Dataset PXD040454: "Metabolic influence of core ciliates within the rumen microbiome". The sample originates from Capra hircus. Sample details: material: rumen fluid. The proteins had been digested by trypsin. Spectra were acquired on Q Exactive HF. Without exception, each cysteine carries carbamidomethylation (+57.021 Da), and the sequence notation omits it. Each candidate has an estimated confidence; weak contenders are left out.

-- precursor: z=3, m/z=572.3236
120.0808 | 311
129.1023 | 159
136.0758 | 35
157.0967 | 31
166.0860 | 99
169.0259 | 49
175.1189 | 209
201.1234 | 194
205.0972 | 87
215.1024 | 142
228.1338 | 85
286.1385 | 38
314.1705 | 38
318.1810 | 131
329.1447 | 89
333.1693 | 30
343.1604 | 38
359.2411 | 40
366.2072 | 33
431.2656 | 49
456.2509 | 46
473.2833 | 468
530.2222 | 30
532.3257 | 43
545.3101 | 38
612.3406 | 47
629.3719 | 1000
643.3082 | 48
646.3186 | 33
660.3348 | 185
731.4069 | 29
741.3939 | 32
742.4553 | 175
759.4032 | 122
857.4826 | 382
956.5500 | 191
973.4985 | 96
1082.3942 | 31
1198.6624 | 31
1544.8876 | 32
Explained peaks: 175.1189 y1 +R; 359.2411 y3 +LA; 473.2833 y4 +N; 629.3719 y6 +GV; 742.4553 y7 +I; 857.4826 y8 +D; 956.5500 y9 +V; 205.0972 b2 +FG; 318.1810 b3 +L; 431.2656 b4 +L; 545.3101 b5 +N; 660.3348 b6 +D; 759.4032 b7 +V; 973.4985 b9 +VD; 612.3406 y6-NH3; 643.3082 b6-NH3; 741.3939 b7-H2O; 731.4069 a7; 129.1023 int. GV-CO; 157.0967 int. GV; 215.1024 int. DV; 228.1338 int. LN; 286.1385 int. DIG; 314.1705 int. DVV; 329.1447 int. NDV; 343.1604 int. LND; 120.0808 immonium F
Assignment: FGLLNDVVDIGVNLAR
Conf.: almost certain
Close rivals: none close
Modifications: none; Calculated monoisotopic mass: 1713.9414 Da; Error: +4.4 ppm; Bond coverage: 12 of 15; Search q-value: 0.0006; Residues whose order the peaks leave open: F1-G2, G11-V12, L14-A15